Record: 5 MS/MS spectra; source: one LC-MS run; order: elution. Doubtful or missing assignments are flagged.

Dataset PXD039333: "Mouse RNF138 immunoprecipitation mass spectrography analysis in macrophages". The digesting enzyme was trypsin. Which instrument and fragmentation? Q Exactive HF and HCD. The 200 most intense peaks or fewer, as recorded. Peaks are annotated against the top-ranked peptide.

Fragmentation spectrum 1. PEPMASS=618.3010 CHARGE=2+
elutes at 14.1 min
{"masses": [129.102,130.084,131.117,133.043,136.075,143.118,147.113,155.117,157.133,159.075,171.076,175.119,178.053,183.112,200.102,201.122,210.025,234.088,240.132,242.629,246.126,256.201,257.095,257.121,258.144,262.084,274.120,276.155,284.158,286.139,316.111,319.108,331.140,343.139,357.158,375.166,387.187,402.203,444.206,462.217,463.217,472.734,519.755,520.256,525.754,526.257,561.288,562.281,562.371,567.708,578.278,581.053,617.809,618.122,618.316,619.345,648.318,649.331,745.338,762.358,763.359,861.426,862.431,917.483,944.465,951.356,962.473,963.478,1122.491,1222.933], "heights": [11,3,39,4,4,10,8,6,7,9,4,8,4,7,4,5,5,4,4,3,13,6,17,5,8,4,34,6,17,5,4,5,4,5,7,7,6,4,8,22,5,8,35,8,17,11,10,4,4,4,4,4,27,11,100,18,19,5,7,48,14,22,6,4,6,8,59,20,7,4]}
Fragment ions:
  962.473 y8
  762.358 y6
  274.120 b2
  462.217 y3
  861.426 y7
  963.478 y8 isotope
  648.318 y5
  763.359 y6 isotope
  246.126 a2
  129.102 y1-H2O
  561.288 y4
  472.734 y8-H2O 2+
  258.144 y2-H2O
  147.113 y1
  444.206 y3-H2O
  1122.491 y9
  357.158 b3-H2O
  183.112 TV-H2O internal
  375.166 b3
  745.338 y6-NH3
  862.431 y7 isotope
  276.155 y2
  944.465 y8-H2O
  649.331 y5 isotope
  201.122 TV internal
  286.139 VE(cam) internal
  463.217 y3 isotope
  262.084 C(cam)T internal
  234.088 C(cam)T-CO internal
  316.111 E(cam)E internal
  133.043 Imm-C(cam)
  130.084 y1-NH3
Top candidate: LC(cam)TVNSVE(cam)EK
Certainty: 0.75
Observed mass: 1234.587 Da

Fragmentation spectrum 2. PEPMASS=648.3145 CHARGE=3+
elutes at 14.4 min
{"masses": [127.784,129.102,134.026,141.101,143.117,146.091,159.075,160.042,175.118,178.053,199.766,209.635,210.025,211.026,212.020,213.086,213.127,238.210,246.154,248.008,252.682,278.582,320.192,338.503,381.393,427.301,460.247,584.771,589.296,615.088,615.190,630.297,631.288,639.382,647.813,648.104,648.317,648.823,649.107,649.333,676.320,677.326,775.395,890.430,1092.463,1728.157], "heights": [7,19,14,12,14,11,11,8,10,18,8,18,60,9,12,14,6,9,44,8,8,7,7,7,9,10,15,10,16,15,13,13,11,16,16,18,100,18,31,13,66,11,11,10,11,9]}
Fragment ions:
  648.317 parent 3+
  676.320 y6
  246.154 y2
  589.296 y5
  639.382 b5
  460.247 y4
  677.326 y6 isotope
  775.395 y7
  1092.463 y10
  427.301 b3
  175.118 y1
  890.430 y8
  584.771 b10 2+
  320.192 b5 2+
Top candidate: (cam)-KKIPDPDSDDVSEVDAR
Certainty: 0.55
Could also be: KKIPD(cam)PDSDDVSEVDAR [0.15]
These differ only in where the modification sits.
Observed mass: 1941.922 Da

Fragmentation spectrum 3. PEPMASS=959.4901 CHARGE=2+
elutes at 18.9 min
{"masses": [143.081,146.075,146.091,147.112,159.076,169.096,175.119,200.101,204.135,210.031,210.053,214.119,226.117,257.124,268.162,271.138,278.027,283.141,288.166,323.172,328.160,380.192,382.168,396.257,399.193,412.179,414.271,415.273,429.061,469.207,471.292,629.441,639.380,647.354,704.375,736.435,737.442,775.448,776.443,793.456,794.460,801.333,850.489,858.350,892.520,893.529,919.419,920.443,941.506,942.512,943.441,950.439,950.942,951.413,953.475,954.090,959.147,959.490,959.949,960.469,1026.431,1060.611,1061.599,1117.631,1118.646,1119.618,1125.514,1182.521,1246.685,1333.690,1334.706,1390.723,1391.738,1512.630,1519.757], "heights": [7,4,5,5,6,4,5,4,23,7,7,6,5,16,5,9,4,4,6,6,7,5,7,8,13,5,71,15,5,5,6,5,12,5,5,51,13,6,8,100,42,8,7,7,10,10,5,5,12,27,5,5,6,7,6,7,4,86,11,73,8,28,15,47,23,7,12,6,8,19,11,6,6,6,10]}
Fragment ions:
  793.456 y8
  959.490 parent 2+
  414.271 y4
  736.435 y7
  1117.631 y12
  794.460 y8 isotope
  1060.611 y11
  204.135 y2
  1118.646 y12 isotope
  1333.690 y14
  257.124 AGQ internal
  415.273 y4 isotope
  1061.599 y11 isotope
  737.442 y7 isotope
  399.193 b5
  1125.514 b12
  639.380 y6
  1334.706 y14 isotope
  892.520 y9
  1519.757 y15
  893.529 y9 isotope
  271.138 b4
  801.333 b8
  1246.685 y13
  776.443 y8-NH3
  396.257 y4-H2O
  1026.431 b11
  858.350 b9
  143.081 b2
  328.160 AAGQ internal
  382.168 b5-NH3
  214.119 b3
  1182.521 b13
  323.172 PPQ internal
  380.192 GPPQ internal
  226.117 PQ internal
  268.162 PAV internal
  147.112 y1
  200.101 AAG internal
  169.096 PA internal
Top candidate: AAAGQE(cam)SEGPAVGPPQPLGK
Certainty: 0.70
Observed mass: 1916.966 Da

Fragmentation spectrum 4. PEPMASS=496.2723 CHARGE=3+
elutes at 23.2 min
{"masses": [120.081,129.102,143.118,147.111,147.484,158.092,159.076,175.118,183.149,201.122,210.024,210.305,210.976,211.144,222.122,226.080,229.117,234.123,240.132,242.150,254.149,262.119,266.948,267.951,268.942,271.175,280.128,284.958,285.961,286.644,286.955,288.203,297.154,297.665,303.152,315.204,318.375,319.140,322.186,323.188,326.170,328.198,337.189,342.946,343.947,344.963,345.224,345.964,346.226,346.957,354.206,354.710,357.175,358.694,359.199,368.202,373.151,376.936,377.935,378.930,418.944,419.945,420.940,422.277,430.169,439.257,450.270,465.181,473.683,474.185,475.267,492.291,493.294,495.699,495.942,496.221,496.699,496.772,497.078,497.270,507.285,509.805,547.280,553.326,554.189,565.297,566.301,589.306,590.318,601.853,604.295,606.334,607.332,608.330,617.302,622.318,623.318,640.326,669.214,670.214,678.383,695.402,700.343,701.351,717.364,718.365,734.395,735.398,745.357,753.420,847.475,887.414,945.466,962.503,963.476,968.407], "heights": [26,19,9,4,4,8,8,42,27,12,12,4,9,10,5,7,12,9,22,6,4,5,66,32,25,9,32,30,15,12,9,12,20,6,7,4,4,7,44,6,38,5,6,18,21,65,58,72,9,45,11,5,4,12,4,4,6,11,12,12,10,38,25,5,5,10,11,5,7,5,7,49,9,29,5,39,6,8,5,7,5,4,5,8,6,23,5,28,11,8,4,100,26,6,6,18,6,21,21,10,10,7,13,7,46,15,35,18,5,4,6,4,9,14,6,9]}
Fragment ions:
  606.334 y5
  345.224 y3
  492.291 y4
  717.364 y6-NH3
  175.118 y1
  734.395 y6
  589.306 y5-NH3
  120.081 Imm-F
  607.332 y5 isotope
  240.132 b2-H2O
  640.326 b5
  622.318 b5-H2O
  735.398 y6 isotope
  718.365 y6-NH3 isotope
  288.203 y2
  450.270 b4-H2O
  590.318 y5-NH3 isotope
  346.226 y3 isotope
  493.294 y4 isotope
  271.175 y2-NH3
  158.092 y1-NH3
  475.267 y4-NH3
  319.140 NFG internal
  847.475 y7
  623.318 b5-H2O isotope
  608.330 y5 2nd isotope
  337.189 b3-H2O
  328.198 y3-NH3
  753.420 b6
  368.202 b6-H2O 2+
Top candidate: EKPID(cam)LQNFGLR
Certainty: 0.40
Could also be: (cam)-EKPIDLQNFGLR [0.15]; E(cam)KPIDLQNFGLR [0.10]
These differ only in where the modification sits.
Observed mass: 1485.795 Da

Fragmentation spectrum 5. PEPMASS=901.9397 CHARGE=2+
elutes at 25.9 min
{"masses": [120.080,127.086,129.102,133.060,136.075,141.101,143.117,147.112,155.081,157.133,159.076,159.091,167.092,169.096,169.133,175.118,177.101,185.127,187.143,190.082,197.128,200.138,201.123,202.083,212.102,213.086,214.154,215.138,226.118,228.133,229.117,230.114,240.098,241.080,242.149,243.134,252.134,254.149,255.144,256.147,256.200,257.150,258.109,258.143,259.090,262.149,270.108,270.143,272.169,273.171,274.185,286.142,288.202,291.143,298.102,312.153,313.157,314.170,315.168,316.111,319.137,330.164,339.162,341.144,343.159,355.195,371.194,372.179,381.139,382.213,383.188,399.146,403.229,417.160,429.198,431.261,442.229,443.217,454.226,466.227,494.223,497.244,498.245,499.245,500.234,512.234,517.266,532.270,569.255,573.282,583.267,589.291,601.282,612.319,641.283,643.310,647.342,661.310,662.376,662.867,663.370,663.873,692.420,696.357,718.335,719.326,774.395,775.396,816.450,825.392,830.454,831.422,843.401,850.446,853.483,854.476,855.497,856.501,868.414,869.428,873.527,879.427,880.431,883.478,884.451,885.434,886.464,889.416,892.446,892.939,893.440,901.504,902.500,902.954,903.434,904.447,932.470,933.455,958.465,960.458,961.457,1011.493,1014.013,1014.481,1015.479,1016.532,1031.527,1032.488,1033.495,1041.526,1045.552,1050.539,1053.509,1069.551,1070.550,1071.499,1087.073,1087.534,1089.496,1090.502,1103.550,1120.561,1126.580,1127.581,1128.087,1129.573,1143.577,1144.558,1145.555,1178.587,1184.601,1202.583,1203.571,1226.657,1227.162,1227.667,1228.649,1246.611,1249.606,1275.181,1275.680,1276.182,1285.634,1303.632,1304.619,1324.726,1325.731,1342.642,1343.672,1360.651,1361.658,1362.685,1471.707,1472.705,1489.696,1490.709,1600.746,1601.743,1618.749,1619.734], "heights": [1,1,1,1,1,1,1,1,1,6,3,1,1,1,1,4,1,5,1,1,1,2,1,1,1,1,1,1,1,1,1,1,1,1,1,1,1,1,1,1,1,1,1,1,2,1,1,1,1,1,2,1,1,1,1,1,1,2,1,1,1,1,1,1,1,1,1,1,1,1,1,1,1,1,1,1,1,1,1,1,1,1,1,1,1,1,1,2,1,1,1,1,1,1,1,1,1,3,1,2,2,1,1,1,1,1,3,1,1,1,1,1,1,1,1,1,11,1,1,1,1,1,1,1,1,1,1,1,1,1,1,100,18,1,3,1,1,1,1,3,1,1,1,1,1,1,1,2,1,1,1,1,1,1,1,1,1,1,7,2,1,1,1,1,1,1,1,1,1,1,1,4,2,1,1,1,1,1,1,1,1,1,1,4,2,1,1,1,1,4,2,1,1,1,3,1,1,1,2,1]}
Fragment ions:
  1089.496 y8
  157.133 a2
  185.127 b2
  1202.583 y9
  1360.651 y11
  1303.632 y10
  175.118 y1
  661.310 y5
  774.395 y6
  159.076 GT internal
  1489.696 y12
  960.458 y7
  1090.502 y8 isotope
  274.185 y2
  1361.658 y11 isotope
  314.170 b3
  1304.619 y10 isotope
  532.270 y4
  1618.749 y13
  1203.571 y9 isotope
  259.090 EE internal
  316.111 EE(cam) internal
  583.267 b6-H2O
  298.102 EE(cam)-H2O internal
  241.080 EE-H2O internal
  1619.734 y13 isotope
  403.229 y3
  243.134 IE internal
  961.457 y7 isotope
  1490.709 y12 isotope
  1342.642 y11-H2O
  201.123 EV-CO internal
  775.396 y6 isotope
  1071.499 y8-H2O
  197.128 TL-H2O internal
  229.117 EV internal
  215.138 TL internal
  187.143 TL-CO internal
  843.401 b8
  429.198 LEE(cam) internal
  601.282 b6
  573.282 a6
  315.168 b3 isotope
  825.392 b8-H2O
  696.357 b7-H2O
  372.179 IEE internal
  417.160 EEGT internal
  500.234 b5
Top candidate: AIEEGTLEE(cam)IEEEVR
Certainty: 0.50
Could also be: AIEEGTLEEIE(cam)EEVR [0.15]; AIEEGTLEEIEE(cam)EVR [0.05]
These differ only in where the modification sits.
Observed mass: 1801.865 Da